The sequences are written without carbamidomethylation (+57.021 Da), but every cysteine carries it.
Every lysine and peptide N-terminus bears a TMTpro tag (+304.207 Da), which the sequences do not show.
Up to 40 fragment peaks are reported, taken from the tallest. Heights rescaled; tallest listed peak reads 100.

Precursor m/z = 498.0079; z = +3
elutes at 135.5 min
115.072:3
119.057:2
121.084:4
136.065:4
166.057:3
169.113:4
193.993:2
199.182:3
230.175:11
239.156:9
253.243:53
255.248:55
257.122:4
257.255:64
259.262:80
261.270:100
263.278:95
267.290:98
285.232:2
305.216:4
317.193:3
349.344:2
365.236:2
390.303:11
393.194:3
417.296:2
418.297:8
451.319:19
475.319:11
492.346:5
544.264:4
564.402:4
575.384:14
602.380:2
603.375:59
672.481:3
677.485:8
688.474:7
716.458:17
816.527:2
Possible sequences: {"IGQIVLLK": "99%"}
PTMs: only the fixed ones | Formula: C58[13C]14H128N12[15N]4O16 | Calculated monoisotopic mass: 1491.0045 Da | Mass error: -1.8 ppm | Precursor neutral mass: 1491.002 Da | Termini: one end was not made by the enzyme
Peaks accounted for: 305.216 whole tag, 390.303 a1, 418.297 b1, 451.319 y1, 475.319 b2, 564.402 y2, 575.384 a3, 603.375 b3, 677.485 y3, 716.458 b4

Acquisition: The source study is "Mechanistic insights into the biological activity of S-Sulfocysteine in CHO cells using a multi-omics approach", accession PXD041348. The sample was taken from Cricetulus griseus. Proteins were subjected to digestion with trypsin. Acquisition was done on timsTOF Pro.